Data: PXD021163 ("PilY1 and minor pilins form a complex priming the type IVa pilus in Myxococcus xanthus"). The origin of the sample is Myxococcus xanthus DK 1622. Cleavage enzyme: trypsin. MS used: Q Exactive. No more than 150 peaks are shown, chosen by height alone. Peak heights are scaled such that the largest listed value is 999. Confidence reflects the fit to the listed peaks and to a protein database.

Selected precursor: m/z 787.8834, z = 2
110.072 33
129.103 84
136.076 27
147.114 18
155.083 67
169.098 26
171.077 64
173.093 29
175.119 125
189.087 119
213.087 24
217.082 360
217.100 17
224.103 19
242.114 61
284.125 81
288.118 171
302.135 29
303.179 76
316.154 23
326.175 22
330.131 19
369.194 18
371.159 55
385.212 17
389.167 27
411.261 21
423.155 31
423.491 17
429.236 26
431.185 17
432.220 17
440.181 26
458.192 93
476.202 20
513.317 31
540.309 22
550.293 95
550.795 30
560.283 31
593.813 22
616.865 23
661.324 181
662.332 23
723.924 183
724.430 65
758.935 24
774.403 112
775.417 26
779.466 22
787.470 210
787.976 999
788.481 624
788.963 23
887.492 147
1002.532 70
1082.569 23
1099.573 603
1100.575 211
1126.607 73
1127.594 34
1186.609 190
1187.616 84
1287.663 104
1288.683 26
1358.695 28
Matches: {"SEATSPDLLTQEQR": 0.99}
Chemical formula: C64H107N19O27
From protein: Outer membrane efflux protein (MXAN_7436, Q1CVN2)
Residues: 38-51
Residues the ladder does not order: S1-E2
Annotated peaks: internal-AT-H2O (155.08), internal-AT (173.09), y1 (175.12), a2 (189.09), internal-PD (213.09), b2 (217.08), internal-EAT-H2O (284.13), b3 (288.12), internal-EAT (302.14), y2 (303.18), b4-H2O (371.16), b4 (389.17), y3 (432.22), b5-H2O (458.19), b5 (476.20), y9^2 (550.29), y9^2 M+1 (550.80), y4 (560.28), y10^2 (593.81), y5 (661.32), y5 M+1 (662.33), y6 (774.40), y7 (887.49), y8 (1002.53), y9-NH3 (1082.57), y9 (1099.57), y9 M+1 (1100.58), y10 (1186.61), y10 M+1 (1187.62), y11 (1287.66), y12 (1358.70)